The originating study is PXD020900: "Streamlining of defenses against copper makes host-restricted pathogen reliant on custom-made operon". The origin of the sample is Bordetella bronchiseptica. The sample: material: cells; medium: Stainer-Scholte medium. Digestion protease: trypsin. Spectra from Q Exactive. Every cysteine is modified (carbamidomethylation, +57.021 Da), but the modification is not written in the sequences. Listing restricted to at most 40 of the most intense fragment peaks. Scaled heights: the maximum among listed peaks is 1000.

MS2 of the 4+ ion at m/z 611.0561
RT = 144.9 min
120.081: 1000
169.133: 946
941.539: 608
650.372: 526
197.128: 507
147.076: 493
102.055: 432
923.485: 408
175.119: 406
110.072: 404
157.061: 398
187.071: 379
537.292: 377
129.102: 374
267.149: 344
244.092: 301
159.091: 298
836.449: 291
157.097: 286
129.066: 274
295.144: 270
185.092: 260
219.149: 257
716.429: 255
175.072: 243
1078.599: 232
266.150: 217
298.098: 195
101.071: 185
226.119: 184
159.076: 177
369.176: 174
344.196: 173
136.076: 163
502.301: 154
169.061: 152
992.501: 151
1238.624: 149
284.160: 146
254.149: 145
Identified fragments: {"101.07": "imm. Q", "102.06": "imm. E", "110.07": "imm. H", "120.08": "imm. F", "147.08": "a2+", "157.06": "b2-H2O+", "175.07": "b2+", "175.12": "y1+", "244.09": "b3-H2O+", "266.15": "internal SPV-H2O", "284.16": "internal SPV", "344.20": "internal PVF", "502.30": "y4+", "716.43": "y6+", "941.54": "y8+", "992.50": "y16++", "1078.60": "y9+", "1238.62": "y10+"}
Assignment: SSSPVFFVSQHCHPQTLEVVR [90%]
Chemical formula: C108H165N31O32S
Calculated mass: 2440.1958 Da
Precursor error: -0.2 ppm
Intensity explained: 46%
Bond coverage: 8 of 20
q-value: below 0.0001